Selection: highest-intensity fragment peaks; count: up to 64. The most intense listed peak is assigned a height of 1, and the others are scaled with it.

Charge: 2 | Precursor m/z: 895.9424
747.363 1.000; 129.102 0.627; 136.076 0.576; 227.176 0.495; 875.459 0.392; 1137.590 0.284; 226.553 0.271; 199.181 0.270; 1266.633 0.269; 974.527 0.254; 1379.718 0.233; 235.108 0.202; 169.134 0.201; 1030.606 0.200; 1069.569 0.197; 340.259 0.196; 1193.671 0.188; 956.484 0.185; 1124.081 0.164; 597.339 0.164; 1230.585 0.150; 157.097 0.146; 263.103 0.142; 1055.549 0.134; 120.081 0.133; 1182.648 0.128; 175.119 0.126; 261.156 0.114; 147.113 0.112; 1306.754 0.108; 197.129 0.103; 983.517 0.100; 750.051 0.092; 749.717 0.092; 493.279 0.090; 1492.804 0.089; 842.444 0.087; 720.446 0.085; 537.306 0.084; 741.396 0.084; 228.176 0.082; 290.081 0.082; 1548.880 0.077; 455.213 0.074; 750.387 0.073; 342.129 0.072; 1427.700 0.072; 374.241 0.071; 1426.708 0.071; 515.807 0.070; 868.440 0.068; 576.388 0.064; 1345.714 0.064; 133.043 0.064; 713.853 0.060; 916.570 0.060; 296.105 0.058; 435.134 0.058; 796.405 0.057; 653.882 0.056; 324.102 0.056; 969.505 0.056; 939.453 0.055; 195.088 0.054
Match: GVEC[Carbamidomethyl]YIINTGFYLNK
ID confidence: firm, 99%
Precursor error: -0.4 ppm
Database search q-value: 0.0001
Source protein: phosphoenolpyruvate carboxykinase (ATP) (Ferpe_1804, H9UEB4)
Organism: Fervidobacterium pennivorans
Peak identities: 120.081 imm. F; 129.102 a2; 133.043 imm. C(cam); 136.076 imm. Y; 147.113 y1; 157.097 b2; 261.156 y2; 374.241 y3; 537.306 y4; 741.396 y6; 842.444 y7; 939.453 y8-NH3; 956.484 y8; 1069.569 y9; 1182.648 y10; 1345.714 y11
Likely interfering peptide: ILLVHGSPVNYLLEYVKPSTSAER [z=3] - 175.119 y1; 227.176 b2; 340.259 b3; 576.388 b5; 720.446 b7; 747.363 y7; 875.459 y8; 974.527 y9; 1030.606 b10; 1137.590 y10; 1193.671 b11; 1266.633 y11; 1306.754 b12; 1379.718 y12; 1492.804 y13; 1548.880 b14

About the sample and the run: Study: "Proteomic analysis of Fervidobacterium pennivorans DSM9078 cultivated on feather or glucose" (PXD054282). Origin (species): Fervidobacterium pennivorans DSM 9078. Experimental condition: strain: DSM 9078; genome: CP003260. The sample was digested using trypsin. Recorded on Orbitrap Exploris 480.